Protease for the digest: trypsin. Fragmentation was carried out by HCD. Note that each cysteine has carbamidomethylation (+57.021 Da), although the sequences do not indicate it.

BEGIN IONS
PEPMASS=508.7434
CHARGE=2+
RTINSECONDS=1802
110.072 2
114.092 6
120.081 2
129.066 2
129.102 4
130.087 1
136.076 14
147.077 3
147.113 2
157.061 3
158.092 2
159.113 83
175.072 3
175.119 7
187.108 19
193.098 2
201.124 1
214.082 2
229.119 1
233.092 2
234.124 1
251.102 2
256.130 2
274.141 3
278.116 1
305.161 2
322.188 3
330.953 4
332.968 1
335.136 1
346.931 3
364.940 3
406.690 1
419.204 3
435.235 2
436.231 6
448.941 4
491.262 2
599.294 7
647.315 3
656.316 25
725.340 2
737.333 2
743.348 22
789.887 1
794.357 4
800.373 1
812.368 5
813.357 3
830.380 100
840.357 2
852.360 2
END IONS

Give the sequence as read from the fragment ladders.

The precursor is at m/z 508.7434, its charge is 2+, and its neutral mass is 1015.472 Da.

The y series is read from the C-terminus and starts from water plus a proton (19.018):
y1 175.119: +156.101 = R
y2 322.188: +147.069 = F
y3 436.231: +114.043 = N
y4 599.294: +163.063 = Y
y5 656.316: +57.022 = G
y6 743.348: +87.032 = S
y7 830.380: +87.032 = S
Between the last y ion and the whole peptide (MH+): 186.10 = a gap that fits S + V (order open)

b series, reading in from the N-terminus, initial value a proton (1.007):
b2 187.108: +186.101 = a gap that fits S + V (order open)
b3 274.141: +87.033 = S

From these steps alone: (186.101 Da)SSGYNFR.

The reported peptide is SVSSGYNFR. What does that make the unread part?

SV accounts for the 186.101 gap (calc. 186.100).
The peptide's calculated mass is 1015.472 Da.

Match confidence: 99%
Fragment annotation:
| m/z | ion |
|---|---|
| 120.081 | immonium F |
| 136.076 | immonium Y |
| 147.077 | SS-CO internal |
| 157.061 | SS-H2O internal |
| 158.092 | y1-NH3 |
| 159.113 | a2 |
| 175.072 | SS internal |
| 175.119 | y1 |
| 187.108 | b2 |
| 256.130 | b3-H2O |
| 274.141 | b3 |
| 278.116 | YN internal |
| 305.161 | y2-NH3 |
| 322.188 | y2 |
| 335.136 | GYN internal |
| 406.690 | y7-H2O++ |
| 419.204 | y3-NH3 |
| 436.231 | y3 |
| 599.294 | y4 |
| 656.316 | y5 |
| 725.340 | y6-H2O |
| 743.348 | y6 |
| 812.368 | y7-H2O |
| 813.357 | y7-NH3 |
| 830.380 | y7 |